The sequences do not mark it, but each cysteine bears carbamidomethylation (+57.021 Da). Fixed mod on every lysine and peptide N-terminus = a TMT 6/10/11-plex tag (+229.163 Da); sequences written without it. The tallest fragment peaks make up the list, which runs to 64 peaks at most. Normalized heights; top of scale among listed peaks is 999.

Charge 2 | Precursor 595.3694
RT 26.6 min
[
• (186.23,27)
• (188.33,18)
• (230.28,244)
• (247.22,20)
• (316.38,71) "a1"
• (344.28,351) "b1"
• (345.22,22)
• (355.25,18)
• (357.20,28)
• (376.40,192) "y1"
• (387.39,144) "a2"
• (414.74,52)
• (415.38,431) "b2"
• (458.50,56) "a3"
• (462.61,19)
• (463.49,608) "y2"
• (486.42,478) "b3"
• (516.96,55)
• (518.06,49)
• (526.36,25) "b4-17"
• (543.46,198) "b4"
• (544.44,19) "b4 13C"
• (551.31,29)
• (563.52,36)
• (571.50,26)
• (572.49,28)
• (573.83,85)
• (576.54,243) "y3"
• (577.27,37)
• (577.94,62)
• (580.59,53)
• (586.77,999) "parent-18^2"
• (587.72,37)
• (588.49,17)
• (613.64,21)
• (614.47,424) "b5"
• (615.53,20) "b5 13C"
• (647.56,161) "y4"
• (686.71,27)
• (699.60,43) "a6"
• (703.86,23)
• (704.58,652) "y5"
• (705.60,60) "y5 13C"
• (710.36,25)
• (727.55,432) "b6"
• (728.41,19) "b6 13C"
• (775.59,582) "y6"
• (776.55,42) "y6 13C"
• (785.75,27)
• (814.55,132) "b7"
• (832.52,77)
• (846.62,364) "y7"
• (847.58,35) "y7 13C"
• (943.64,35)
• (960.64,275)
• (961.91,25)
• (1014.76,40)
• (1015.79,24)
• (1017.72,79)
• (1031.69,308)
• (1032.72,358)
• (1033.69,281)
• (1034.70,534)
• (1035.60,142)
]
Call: NAAGAISK (99%)
Chemical formula: C46[13C]8H94N12[15N]2O15
Calculated monoisotopic mass: 1188.7232 Da
Bonds covered: 7 of 7
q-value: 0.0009
From protein: Titin (Ttn, A2ASS6)
Species: Mus musculus

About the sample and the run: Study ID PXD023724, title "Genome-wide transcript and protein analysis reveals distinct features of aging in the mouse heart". Sample organism: Mus musculus. Recorded for this sample: strain: Diversity Outbred; material: heart; mixed in run: 10 mice of ages 6, 12 and 18 months, both sexes. Peptides were produced with trypsin as the protease. Spectra from Orbitrap Fusion, fragmentation method CID. Low-resolution MS/MS; allow 0.5 m/z on fragment masses.